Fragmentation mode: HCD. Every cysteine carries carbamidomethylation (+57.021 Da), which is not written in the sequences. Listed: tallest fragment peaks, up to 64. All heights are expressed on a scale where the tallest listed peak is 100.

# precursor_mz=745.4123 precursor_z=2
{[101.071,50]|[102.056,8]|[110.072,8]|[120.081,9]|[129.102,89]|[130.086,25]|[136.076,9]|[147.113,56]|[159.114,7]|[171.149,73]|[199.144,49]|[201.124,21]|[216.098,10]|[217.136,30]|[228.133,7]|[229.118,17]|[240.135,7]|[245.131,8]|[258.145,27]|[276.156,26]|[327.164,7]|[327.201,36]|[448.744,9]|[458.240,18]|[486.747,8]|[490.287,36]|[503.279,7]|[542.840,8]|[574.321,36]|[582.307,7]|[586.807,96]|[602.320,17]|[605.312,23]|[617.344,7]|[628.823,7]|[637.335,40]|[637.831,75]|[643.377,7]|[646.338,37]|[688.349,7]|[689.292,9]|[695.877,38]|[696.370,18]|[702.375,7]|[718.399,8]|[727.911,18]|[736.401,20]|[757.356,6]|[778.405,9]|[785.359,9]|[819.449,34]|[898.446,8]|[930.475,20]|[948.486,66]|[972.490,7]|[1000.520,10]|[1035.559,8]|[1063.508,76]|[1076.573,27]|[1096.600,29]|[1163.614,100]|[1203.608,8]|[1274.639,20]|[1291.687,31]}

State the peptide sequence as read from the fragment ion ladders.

The uncharged mass of the precursor at m/z 745.4123 (2+) is 1488.810 Da.

The y ions, taken from the C-terminus, build up from water plus a proton (19.018):
y1 147.113: +128.095 = K
y2 276.156: +129.043 = E
y4 490.287: +214.131 = a gap that may be L/I + T (this step gives no order)
y5 605.312: +115.025 = D
y6 718.399: +113.087 = L/I
y7 819.449: +101.050 = T
y8 948.486: +129.037 = E
y9 1076.573: +128.087 = K
y10 1163.614: +87.041 = S
y11 1291.687: +128.073 = Q
From the last y ion up to MH+: 198.13 = a gap consistent with V + V

b series, read from the N-terminus, starting from a proton (1.007):
b2 199.144: +198.137 = a gap consistent with V + V
b3 327.201: +128.057 = Q
b ion 1000.520: +673.319 = residues left unassigned

What the steps support is <198.137>QSKETLD<214.131>EK; they leave the rest open. Each L may be isoleucine.

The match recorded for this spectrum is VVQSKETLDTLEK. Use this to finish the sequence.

- VV: calculated 198.137, observed 198.137
- TL: calculated 214.132, observed 214.131
Calculated mass 1488.804 Da; observed 1488.810 Da.

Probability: 99%
Matched peaks:
ion	m/z
Imm-Q	101.071
Imm-E	102.056
y1-H2O	129.102
y1-NH3	130.086
y1	147.113
a2	171.149
b2	199.144
LD-CO internal	201.124
QS internal	216.098
VQ internal	228.133
LD internal	229.118
y2-H2O	258.145
y2	276.156
b3	327.201
y4	490.287
y10^2	582.307
y5	605.312
y11-H2O^2	637.335
y11-NH3^2	637.831
y11^2	646.338
y12^2	695.877
y6	718.399
prec-H2O^2	736.401
y7	819.449
y8-H2O	930.475
y8	948.486
b9	1000.520
y9	1076.573
y10	1163.614
y11-NH3	1274.639
y11	1291.687